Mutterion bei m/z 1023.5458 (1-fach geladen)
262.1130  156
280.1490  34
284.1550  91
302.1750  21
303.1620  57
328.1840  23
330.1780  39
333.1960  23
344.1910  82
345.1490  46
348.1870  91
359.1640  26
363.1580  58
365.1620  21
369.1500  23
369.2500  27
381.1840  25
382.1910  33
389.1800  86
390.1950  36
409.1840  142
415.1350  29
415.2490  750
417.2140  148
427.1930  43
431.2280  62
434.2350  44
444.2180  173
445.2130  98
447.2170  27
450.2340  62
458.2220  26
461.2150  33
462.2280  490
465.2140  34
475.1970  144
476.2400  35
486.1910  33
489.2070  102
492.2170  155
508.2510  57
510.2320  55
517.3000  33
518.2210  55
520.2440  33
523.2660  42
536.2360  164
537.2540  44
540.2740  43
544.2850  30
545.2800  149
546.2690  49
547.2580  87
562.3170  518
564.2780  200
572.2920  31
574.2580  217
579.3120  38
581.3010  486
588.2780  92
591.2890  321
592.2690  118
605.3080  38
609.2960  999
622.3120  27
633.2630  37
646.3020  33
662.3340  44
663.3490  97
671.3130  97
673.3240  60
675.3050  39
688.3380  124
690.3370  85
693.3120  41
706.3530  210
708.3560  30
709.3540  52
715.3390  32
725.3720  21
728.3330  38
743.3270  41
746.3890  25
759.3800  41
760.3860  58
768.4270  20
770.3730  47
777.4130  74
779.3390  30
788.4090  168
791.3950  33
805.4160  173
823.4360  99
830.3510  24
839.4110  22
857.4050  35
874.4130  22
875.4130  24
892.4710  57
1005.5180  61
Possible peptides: {"TVFNFPVSI": 0.99}
Calculated mass: 1022.5437 Da | Intensity explained: 56% | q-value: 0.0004 | Protein: Dual specificity protein phosphatase 1 (DUSP1, P28562) | Protein positions: 337-345 | Observed mass: 1022.539 Da | Order taken from the database: T1-V2, S8-I9
Fragment assignments: [(609.2960, "b5+"), (415.2490, "y4+"), (562.3170, "y5+"), (462.2280, "b4+"), (581.3010, "a5+"), (591.2890, "b5-H2O+"), (706.3530, "b6+"), (805.4160, "b7+"), (444.2180, "b4-H2O+"), (262.1130, "int(FN)"), (409.1840, "int(FNF)"), (688.3380, "b6-H2O+"), (592.2690, "b5-NH3+"), (823.4360, "y7+"), (348.1870, "b3+"), (284.1550, "int(PVS)"), (344.1910, "int(FPV)"), (777.4130, "a7+"), (431.2280, "int(FPVS)"), (1005.5180, "prec-H2O+"), (508.2510, "int(VFNF)"), (434.2350, "a4+"), (359.1640, "int(NFP)"), (875.4130, "b8-NH3+")]

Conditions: Source organism: Homo sapiens. The sample: material: pleural effusion cells; clinical group: epithelioid malignant pleural mesothelioma; extract: HLA class I peptides (W6/32 immunoprecipitation). Enzyme field: none; sample not digested. The instrument used was Bruker Daltonics timsTOF series.